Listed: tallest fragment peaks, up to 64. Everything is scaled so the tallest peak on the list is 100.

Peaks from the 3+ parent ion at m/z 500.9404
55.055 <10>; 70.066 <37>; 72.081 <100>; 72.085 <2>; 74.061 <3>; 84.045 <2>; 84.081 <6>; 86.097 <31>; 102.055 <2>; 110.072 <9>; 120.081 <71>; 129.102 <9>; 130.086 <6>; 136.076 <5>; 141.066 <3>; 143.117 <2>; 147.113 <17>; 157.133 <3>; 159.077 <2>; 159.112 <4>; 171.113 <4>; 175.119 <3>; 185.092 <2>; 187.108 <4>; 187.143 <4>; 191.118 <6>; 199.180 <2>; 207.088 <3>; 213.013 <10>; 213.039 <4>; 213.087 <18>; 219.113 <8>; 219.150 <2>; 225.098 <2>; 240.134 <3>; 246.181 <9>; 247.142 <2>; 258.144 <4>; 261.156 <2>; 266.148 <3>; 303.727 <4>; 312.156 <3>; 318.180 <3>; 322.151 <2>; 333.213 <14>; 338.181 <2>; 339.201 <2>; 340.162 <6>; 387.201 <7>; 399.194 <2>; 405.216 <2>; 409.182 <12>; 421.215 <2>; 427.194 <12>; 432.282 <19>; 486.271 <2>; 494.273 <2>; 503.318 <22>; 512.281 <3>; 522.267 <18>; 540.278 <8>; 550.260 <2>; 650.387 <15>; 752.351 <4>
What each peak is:
m/z 147.113: y1 +K
m/z 74.061: y1(2+)
m/z 246.181: y2 +V
m/z 333.213: y3 +S
m/z 432.282: y4 +V
m/z 503.318: y5 +A
m/z 650.387: y6 +F
m/z 340.162: b3 +TTH
m/z 427.194: b4 +S
m/z 540.278: b5 +I
m/z 752.351: b7 +PD
m/z 129.102: y1-H2O
m/z 130.086: y1-NH3
m/z 185.092: b2-H2O
m/z 322.151: b3-H2O
m/z 409.182: b4-H2O
m/z 522.267: b5-H2O
m/z 512.281: a5
m/z 143.117: internal AV-CO
m/z 159.112: internal VS-CO
m/z 171.113: internal AV
m/z 187.108: internal VS
m/z 191.118: internal FA-CO
m/z 207.088: internal HS-H2O
m/z 213.087: internal PD
m/z 219.113: internal FA
m/z 219.150: internal VF-CO
m/z 225.098: internal HS
m/z 240.134: internal AVS-H2O
m/z 247.142: internal VF
m/z 258.144: internal AVS
m/z 312.156: internal PDV
m/z 318.180: internal VFA
m/z 338.181: internal HSI
m/z 405.216: internal FAVS
m/z 70.066: P immonium
m/z 72.081: V immonium
m/z 84.081: K-NH3 immonium
m/z 86.097: L/I immonium
m/z 110.072: H immonium
m/z 120.081: F immonium
Best match: TTHSIPDVFAVSVK
Reliability: 0.99
Not ruled out: none found
PTMs: none
Elemental formula: C68H109N17O21
Calculated mass: 1499.7984 Da
Matched intensity: 86%
Bonds covered: 10 of 13
Protein: Ribonuclease J (rnj, A0ABM9MYS1)
Location: 142-155
Measured neutral mass: 1499.799 Da
Order taken from the database: T1-H3, P6-D7

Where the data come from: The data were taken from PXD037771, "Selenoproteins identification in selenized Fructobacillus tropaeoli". Species of origin: Fructobacillus tropaeoli. Recorded for this sample: strain: CRL 2034; material: cell-free extract; medium: MRSf; time: 24 h growth; extract: size-exclusion chromatography selenium peak fraction, trypsin digest. The protein sample was treated with trypsin for digestion. Mass spectrometer: Q Exactive HF. Fragmentation method: HCD.